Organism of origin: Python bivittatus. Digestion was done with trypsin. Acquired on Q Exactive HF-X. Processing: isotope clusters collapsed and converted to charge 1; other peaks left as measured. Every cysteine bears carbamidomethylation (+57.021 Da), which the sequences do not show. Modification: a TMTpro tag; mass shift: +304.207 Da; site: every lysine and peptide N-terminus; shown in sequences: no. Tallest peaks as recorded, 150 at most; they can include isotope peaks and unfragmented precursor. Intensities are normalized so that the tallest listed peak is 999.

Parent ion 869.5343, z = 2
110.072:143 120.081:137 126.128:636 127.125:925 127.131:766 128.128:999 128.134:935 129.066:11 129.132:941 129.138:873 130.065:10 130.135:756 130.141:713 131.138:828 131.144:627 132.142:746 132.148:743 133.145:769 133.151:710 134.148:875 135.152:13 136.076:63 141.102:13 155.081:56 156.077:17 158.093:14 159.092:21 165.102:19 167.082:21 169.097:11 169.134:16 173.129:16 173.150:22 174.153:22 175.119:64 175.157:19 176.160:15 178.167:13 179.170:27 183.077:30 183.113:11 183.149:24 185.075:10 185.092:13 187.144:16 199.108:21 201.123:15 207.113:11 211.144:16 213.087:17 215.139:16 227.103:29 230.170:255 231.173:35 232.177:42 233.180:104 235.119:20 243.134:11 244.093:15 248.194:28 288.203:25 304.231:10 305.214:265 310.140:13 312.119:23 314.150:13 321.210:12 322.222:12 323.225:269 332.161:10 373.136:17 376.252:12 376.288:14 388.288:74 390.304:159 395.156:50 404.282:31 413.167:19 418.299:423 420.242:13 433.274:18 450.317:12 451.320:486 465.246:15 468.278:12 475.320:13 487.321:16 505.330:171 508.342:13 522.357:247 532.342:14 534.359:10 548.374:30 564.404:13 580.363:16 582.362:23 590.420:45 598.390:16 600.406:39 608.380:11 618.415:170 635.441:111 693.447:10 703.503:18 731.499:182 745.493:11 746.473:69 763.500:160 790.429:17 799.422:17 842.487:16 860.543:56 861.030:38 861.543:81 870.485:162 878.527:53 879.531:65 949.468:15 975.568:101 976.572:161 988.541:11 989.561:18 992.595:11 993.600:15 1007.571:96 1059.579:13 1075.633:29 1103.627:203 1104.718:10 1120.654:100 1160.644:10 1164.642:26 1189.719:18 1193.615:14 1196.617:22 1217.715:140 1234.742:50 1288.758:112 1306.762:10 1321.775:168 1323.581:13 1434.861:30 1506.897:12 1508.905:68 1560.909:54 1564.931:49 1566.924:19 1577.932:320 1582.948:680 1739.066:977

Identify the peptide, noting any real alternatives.
ISLLEDQLAK (99%)

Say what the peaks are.
reporter 126.13
reporter 127.13
reporter 127.13
reporter 128.13
reporter 128.13
reporter 129.13
reporter 129.14
reporter 130.14
reporter 130.14
reporter 131.14
reporter 131.14
reporter 132.14
reporter 132.15
reporter 133.15
reporter 133.15
reporter 134.15
reporter 135.15
intact tag 305.21
EDQ internal 373.14
a1 390.30
b1 418.30
y1 451.32
b2-H2O 487.32
b2 505.33
y2 522.36
a3 590.42
b3-H2O 600.41
b3 618.42
y3 635.44
a4 703.50
b4 731.50
y4-H2O 745.49
y4-NH3 746.47
y4 763.50
b5 860.54
y5 878.53
b6 975.57
y6-H2O 989.56
y6 1007.57
a7 1075.63
b7 1103.63
y7 1120.65

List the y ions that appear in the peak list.
y1, y2, y3, y4, y5, y6 and y7.

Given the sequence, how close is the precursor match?
The expected m/z is 869.5339, making the error +0.4 ppm.

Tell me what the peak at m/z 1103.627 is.
The peak at m/z 1103.627 is b7: the first 7 residues (ISLLEDQ), charge 1+.